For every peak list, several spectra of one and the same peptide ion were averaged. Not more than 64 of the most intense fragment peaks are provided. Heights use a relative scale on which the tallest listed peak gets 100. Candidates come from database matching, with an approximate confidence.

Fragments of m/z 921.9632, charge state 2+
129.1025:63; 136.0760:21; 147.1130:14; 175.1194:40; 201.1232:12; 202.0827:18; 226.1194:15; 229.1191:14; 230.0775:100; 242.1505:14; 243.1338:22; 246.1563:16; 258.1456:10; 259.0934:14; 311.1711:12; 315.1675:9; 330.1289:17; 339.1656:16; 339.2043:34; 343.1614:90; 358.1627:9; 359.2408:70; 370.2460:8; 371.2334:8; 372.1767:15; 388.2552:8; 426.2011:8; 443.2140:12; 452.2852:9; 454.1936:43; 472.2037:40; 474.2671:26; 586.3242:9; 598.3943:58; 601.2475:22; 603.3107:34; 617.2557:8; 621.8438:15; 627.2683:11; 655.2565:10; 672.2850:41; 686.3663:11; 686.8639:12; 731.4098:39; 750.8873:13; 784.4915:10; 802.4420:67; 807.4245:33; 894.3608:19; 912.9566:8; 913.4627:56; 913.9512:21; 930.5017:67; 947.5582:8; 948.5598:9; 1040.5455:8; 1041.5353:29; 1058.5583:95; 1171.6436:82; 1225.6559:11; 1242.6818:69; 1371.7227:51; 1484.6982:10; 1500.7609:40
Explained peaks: 175.1194 y(1); 246.1563 y(2); 359.2408 y(3); 474.2671 y(4); 603.3107 y(5); 731.4098 y(6); 802.4420 y(7); 930.5017 y(8); 1058.5583 y(9); 1171.6436 y(10); 586.3242 y(10)++; 1242.6818 y(11); 621.8438 y(11)++; 1371.7227 y(12); 686.3663 y(12)++; 1500.7609 y(13); 750.8873 y(13)++; 807.4245 y(14)++; 230.0775 b(2); 343.1614 b(3); 472.2037 b(4); 601.2475 b(5); 672.2850 b(6); 1484.6982 b(13); 1040.5455 y(9)-H2O; 1041.5353 y(9)-NH3; 1225.6559 y(11)-NH3; 454.1936 b(4)-H2O; 655.2565 b(6)-NH3; 202.0827 a(2); 315.1675 a(3); 912.9566 precursor-H2O++; 201.1232 int DL-CO; 229.1191 int DL; 242.1505 int LQ; 243.1338 int LE; 258.1456 int KE; 259.0934 int EE; 330.1289 int EEA; 358.1627 int DLE; 372.1767 int LEE; 443.2140 int LEEA; 686.8639 y(12)++ iso1
Candidates, best first:
* NDLEEALQQAKEDLAR, confident, 99%
Monoisotopic mass: 1841.9119 Da | Residues whose order the peaks leave open: N1-D2

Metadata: Sample species: Homo sapiens. Acquired with HCD fragmentation.